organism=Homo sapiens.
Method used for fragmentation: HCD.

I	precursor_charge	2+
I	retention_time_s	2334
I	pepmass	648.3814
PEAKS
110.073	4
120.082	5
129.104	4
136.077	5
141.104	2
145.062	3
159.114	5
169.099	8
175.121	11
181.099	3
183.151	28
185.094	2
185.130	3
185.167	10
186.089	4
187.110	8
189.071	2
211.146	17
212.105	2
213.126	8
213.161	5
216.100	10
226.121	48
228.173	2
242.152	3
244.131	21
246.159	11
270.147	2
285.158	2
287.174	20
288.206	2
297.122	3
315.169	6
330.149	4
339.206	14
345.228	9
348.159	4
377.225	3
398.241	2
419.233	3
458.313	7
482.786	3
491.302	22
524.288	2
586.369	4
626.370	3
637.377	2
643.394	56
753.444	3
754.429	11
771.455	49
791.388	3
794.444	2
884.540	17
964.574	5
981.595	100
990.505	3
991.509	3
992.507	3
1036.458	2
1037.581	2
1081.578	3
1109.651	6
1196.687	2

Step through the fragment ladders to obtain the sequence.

A neutral mass of 1294.748 Da follows from the precursor at m/z 648.3814 with charge 2+.

y ladder (C-terminus first), start = water + proton (19.018):
y1 175.121: +156.103 = R
y2 246.159: +71.038 = A
y3 345.228: +99.069 = V
y4 458.313: +113.085 = L/I
y5 586.369: +128.056 = Q
y6 643.394: +57.025 = G
y7 771.455: +128.061 = Q
y8 884.540: +113.085 = L/I
y9 981.595: +97.055 = P
y 1109.651: +128.056 = a gap that could be Q, or A + G
y 1196.687: +87.036 = S
Spacing between the final y ion and MH+: 99.07 = V

With a proton (1.007) as the starting point, the b ladder from the N-terminus reads:
b2 187.110: +186.103 = a gap that could be S + V
b3 244.131: +57.021 = G
b4 315.169: +71.038 = A

VSGAPLQGQLVAR, calculated mass 1294.736 Da, is the peptide that was matched. Note that the steps do not separate L from I.

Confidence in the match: very high
Peak labels:
145.062  internal-SG
159.114  a2
169.099  b2-18
175.121  y1
183.151  internal-PL-28
185.167  internal-LV-28
186.089  internal-QG
187.110  b2
211.146  internal-PL
213.161  internal-LV
216.100  internal-SGA
226.121  b3-18
242.152  internal-LQ
244.131  b3
246.159  y2
287.174  a4
315.169  b4
339.206  internal-PLQ
345.228  y3
398.241  internal-GQLV
458.313  y4
482.786  y9-17^2+
491.302  y9^2+
524.288  internal-PLQGQ
586.369  y5
626.370  y6-17
637.377  internal-PLQGQL
643.394  y6
754.429  y7-17
771.455  y7
884.540  y8
964.574  y9-17
981.595  y9
1109.651  y11
1196.687  y12